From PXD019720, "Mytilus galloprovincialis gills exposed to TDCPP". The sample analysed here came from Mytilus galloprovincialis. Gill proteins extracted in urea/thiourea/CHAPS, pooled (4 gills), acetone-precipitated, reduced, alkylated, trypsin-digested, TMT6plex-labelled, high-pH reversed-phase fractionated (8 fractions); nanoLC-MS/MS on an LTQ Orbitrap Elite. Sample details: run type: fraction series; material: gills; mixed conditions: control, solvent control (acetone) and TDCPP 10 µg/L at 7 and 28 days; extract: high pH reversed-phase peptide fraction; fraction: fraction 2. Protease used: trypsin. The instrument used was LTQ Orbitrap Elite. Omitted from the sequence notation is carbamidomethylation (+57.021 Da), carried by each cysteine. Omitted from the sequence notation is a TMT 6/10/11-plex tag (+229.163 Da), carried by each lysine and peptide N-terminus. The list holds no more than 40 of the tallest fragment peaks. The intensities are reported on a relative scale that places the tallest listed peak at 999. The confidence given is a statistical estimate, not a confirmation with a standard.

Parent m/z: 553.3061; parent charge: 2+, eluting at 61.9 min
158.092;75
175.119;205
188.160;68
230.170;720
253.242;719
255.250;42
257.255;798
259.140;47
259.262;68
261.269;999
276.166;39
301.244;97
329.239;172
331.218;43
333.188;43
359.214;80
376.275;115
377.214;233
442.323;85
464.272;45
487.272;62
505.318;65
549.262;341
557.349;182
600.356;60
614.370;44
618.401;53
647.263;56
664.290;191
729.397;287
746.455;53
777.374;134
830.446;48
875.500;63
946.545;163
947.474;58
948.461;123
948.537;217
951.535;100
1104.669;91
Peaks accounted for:
m/z 230.170: tag ion
m/z 549.262: y5+
m/z 729.397: b5+
m/z 377.214: y3+
m/z 175.119: y1+
m/z 664.290: y6+
m/z 557.349: b3+
m/z 329.239: b1+
m/z 777.374: y7+
m/z 301.244: a1+
m/z 442.323: b2+
m/z 158.092: y1-NH3+
m/z 647.263: y6-NH3+
m/z 830.446: b6+
m/z 259.140: y2-NH3+
m/z 614.370: b4+
m/z 276.166: y2+
Peptide: VLN[Deamidated]GDTTR
Reliability: near certain, 99%
Chemical formula: C43[13C]4H81N12[15N]O17; Precursor error: -0.1 ppm; Bond coverage: 7 of 7; From protein: Actin-related protein 2 (MGAL_10B061565, A0A8B6EGI0); Location: 329-336; Order not fixed by the main ion series: none